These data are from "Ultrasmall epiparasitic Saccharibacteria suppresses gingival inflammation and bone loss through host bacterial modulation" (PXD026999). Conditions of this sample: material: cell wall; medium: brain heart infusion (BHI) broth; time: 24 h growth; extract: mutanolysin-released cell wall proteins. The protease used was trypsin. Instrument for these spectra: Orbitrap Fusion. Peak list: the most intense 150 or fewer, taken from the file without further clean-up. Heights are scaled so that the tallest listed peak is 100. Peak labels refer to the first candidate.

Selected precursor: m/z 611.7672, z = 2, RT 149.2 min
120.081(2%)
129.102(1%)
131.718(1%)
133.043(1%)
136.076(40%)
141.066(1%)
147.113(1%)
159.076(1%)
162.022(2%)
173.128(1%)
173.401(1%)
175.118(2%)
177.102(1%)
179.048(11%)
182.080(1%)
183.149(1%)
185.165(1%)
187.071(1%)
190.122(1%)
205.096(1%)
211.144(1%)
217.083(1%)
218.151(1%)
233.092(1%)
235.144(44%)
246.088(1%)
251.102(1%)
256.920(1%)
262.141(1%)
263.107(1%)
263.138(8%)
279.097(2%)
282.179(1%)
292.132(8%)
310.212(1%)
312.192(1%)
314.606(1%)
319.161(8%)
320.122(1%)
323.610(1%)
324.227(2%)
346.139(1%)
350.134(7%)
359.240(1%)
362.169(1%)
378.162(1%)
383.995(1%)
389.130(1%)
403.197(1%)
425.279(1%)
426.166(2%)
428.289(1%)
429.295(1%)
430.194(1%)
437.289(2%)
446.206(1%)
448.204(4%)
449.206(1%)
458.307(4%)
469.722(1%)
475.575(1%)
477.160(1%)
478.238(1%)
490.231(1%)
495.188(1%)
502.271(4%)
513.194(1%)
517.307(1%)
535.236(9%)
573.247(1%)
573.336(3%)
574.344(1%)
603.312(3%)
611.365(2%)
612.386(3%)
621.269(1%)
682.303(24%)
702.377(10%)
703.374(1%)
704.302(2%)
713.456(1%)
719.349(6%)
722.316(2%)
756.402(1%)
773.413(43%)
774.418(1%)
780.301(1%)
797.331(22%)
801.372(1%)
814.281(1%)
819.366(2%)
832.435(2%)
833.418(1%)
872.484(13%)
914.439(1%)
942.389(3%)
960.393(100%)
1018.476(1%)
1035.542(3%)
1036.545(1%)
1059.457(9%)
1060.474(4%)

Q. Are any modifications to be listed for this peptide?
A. None to report.

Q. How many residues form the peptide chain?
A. It contains 10 residues.

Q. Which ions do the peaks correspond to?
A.
960.393	y(8)
235.144	a(2)
136.076	imm(Y)
682.303	y(6)
797.331	y(7)
535.236	y(5)
1059.457	y(9)
263.138	b(2)
319.161	y(3)
350.134	internal-DFS
448.204	y(4)
942.389	y(8)-H2O
279.097	internal-YD
120.081	imm(F)
426.166	internal-YDF
251.102	internal-YD-CO
187.071	internal-EG
389.130	internal-SEGD
378.162	internal-VYD
430.194	y(4)-H2O
147.113	y(1)
129.102	y(1)-H2O
513.194	internal-YDFS
217.083	internal-SE
780.301	y(7)-NH3
262.141	y(2)
159.076	internal-EG-CO
449.206	y(4) isotope

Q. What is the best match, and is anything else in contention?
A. YVYDFSEGDK
Probability correct: 0.99